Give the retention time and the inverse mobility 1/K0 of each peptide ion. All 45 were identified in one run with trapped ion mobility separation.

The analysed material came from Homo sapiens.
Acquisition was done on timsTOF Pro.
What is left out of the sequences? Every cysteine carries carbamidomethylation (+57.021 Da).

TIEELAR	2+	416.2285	29.4	0.778
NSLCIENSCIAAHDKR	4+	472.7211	31.3	0.775
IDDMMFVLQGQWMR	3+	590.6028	95.5	0.900
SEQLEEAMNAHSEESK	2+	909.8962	30.6	1.119
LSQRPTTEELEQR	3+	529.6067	27.8	0.806
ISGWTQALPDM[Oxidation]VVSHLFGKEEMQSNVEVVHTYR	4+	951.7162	87.0	1.114
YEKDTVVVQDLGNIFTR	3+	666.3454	74.2	0.907
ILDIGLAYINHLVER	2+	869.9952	89.8	1.195
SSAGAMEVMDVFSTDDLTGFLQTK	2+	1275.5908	104.6	1.326
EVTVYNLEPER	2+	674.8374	50.1	0.950
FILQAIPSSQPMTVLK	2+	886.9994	82.1	1.153
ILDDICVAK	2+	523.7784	48.1	0.857
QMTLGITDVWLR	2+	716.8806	84.7	1.017
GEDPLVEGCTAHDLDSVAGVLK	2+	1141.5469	72.4	1.304
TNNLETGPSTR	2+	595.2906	20.3	0.882
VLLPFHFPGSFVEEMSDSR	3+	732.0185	93.5	0.917
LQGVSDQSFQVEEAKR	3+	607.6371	40.4	0.874
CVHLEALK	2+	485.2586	28.7	0.892
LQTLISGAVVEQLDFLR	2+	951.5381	100.6	1.160
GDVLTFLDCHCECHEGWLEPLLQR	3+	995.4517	89.9	1.073
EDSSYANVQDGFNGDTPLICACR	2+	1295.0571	67.9	1.290
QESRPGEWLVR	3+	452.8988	38.4	0.778
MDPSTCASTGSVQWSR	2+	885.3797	43.5	1.076
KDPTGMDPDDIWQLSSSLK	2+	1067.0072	79.6	1.219
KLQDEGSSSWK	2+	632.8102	21.2	0.922
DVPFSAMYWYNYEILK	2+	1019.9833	102.1	1.187
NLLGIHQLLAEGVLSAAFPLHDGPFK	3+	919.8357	101.9	1.173
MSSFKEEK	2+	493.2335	6.3	0.840
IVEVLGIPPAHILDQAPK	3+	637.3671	76.9	0.894
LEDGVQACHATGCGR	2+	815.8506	22.0	1.012
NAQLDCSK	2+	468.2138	2.0	0.807
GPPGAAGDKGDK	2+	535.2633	58.0	0.873
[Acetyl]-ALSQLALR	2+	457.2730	44.0	0.817
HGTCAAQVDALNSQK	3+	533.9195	24.2	0.875
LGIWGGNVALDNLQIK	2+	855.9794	86.4	1.114
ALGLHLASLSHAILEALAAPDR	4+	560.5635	97.7	0.858
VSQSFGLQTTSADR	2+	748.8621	39.7	1.012
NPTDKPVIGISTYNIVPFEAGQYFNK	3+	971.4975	87.6	1.029
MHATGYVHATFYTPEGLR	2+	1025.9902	49.8	1.177
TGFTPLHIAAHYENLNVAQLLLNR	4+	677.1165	88.8	0.944
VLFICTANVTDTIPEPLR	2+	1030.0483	89.2	1.208
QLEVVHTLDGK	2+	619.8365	38.8	0.951
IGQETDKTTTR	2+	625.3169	4.6	0.922
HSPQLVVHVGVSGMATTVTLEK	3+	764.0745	61.7	1.045
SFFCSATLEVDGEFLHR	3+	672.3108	78.5	0.954